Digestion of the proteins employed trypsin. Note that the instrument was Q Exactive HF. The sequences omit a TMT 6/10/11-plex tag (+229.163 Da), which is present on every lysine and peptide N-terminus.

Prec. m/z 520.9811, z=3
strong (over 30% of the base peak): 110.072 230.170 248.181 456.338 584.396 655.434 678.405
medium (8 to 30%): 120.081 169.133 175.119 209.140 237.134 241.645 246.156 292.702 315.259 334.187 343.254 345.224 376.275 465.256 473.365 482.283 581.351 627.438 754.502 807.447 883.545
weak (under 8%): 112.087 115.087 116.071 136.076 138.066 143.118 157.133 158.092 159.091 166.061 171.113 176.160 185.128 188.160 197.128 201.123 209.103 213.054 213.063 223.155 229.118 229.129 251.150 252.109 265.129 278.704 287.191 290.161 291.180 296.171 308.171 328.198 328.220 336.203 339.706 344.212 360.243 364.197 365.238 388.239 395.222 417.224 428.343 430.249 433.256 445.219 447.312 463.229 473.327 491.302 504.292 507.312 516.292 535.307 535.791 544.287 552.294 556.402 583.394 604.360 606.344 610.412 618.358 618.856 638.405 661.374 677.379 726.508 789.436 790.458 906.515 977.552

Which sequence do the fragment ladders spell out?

The precursor ion at m/z 520.9811 carries charge 3+, so its neutral mass is 1559.921 Da.

We read the y series from the C-terminus, starting from water plus a proton (19.018):
y1 175.119: +156.101 = R
y2 246.156: +71.037 = A
y3 345.224: +99.068 = V
y4 482.283: +137.059 = H
y5 581.351: +99.068 = V
y6 678.405: +97.054 = P
y7 807.447: +129.042 = E
y8 906.515: +99.068 = V
y9 977.552: +71.037 = A
Last y ion to whole peptide (MH+): 583.38 = a gap, left open

b series, read from the N-terminus, beginning at a proton (1.007):
b1 343.254: +342.247 = L/I with the terminal +229.16
b2 456.338: +113.084 = L/I
b3 584.396: +128.058 = Q
b4 655.434: +71.038 = A
b5 754.502: +99.068 = V
b6 883.545: +129.043 = E

Match = LLQAVEPVHVAR, mass (calc.) = 1559.935 Da. Caveat: nothing in these steps tells L from I.

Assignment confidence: 99%
Peak identities:
mz,ion
110.07,imm H
112.09,imm R-NH3
143.12,int(AV-CO)
158.09,y1-NH3
169.13,int(PV-CO)
171.11,int(AV)
175.12,y1
197.13,int(PV)
201.12,int(VE-CO)
209.14,int(VH-CO)
229.12,int(VE)
229.13,y2-NH3
230.17,whole tag
237.13,int(VH)
241.65,y4++
246.16,y2
291.18,y5++
308.17,int(HVA)
315.26,a1
328.20,y3-NH3
334.19,int(PVH)
336.20,int(VHV)
339.71,y6++
343.25,b1
345.22,y3
395.22,y7-H2O++
428.34,a2
433.26,int(PVHV)
456.34,b2
463.23,int(EPVH)
465.26,y4-NH3
482.28,y4
504.29,int(PVHVA)
556.40,a3
581.35,y5
584.40,b3
627.44,a4
638.41,b4-NH3
655.43,b4
661.37,y6-NH3
678.41,y6
726.51,a5
754.50,b5
789.44,y7-H2O
807.45,y7
883.55,b6
906.52,y8
977.55,y9